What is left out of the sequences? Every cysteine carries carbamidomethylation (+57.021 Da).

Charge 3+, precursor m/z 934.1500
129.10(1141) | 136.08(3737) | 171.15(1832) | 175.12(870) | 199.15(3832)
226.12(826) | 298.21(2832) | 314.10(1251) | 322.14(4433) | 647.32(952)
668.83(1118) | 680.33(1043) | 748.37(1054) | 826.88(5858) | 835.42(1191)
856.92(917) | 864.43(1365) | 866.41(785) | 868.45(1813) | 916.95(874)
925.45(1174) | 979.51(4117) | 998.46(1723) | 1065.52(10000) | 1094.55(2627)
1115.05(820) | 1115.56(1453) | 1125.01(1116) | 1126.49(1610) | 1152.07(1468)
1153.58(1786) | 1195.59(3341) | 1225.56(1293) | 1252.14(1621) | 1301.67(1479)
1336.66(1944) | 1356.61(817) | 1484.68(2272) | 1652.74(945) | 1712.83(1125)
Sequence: VVVLSDGPALHPAHAPQISYTGPSSSGR (confidence 0.90)
Mods: none
Formula: C123H194N36O39
Calculated monoisotopic mass: 2799.4304 Da
Protein: Cytoplasmic protein NCK2 (NCK2, O43639)
Organism: Homo sapiens
Order taken from the database: G7-L10, P12-A15, P16-I18, S19-Y20, G22-G27
Labelled peaks:
| m/z | ion |
|---|---|
| 175.12 | y_1+ |
| 647.32 | y_7+ |
| 748.37 | y_8+ |
| 998.46 | y_10+ |
| 1336.66 | y_13+ |
| 668.83 | y_13++ |
| 1712.83 | y_17+ |
| 856.92 | y_17++ |
| 925.45 | y_18++ |
| 1094.55 | y_22++ |
| 1152.07 | y_23++ |
| 1195.59 | y_24++ |
| 1252.14 | y_25++ |
| 1301.67 | y_26++ |
| 199.15 | b_2+ |
| 298.21 | b_3+ |
| 916.95 | y_18-NH3++ |
| 171.15 | a_2+ |
| 226.12 | int. PQ |
| 322.14 | int. YTG |
| 136.08 | imm. Y |

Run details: Sample from Homo sapiens. Method used for fragmentation: HCD.